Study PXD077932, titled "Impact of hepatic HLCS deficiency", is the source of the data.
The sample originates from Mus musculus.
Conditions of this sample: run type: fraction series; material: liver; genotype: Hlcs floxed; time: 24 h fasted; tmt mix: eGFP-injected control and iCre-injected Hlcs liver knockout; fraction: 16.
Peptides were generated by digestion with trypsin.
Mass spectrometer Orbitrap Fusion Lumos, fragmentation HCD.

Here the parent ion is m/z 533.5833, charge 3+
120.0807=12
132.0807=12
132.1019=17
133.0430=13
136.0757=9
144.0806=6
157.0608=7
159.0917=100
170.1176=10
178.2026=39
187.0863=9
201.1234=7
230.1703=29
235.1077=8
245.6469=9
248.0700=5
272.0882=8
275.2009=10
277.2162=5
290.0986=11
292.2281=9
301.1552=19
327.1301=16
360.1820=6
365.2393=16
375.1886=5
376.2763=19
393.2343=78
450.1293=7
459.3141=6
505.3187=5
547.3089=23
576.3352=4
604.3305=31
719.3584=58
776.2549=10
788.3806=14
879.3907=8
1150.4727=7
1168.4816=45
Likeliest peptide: [TMT6plex]-YPGGDC[Carbamidomethyl]SSDIWI - almost certain, 99%
Calculated monoisotopic mass: 1597.7285 Da
Precursor mass error: -0.3 ppm
Explained intensity: 68%
Backbone bonds with an ion: 7 of 11
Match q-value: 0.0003
Interpreted peaks: 132.1019 y1 | 133.0430 imm C(cam) | 136.0757 imm Y | 159.0917 imm W | 230.1703 intact tag | 248.0700 int. C[Carbamidomethyl]S | 272.0882 int. SSD-H2O | 290.0986 int. SSD | 327.1301 int. PGGD | 365.2393 a1 | 393.2343 b1 | 450.1293 int. DC[Carbamidomethyl]SS | 547.3089 b3 | 576.3352 a4 | 604.3305 b4 | 719.3584 b5 | 879.3907 b6 | 1150.4727 b9-H2O | 1168.4816 b9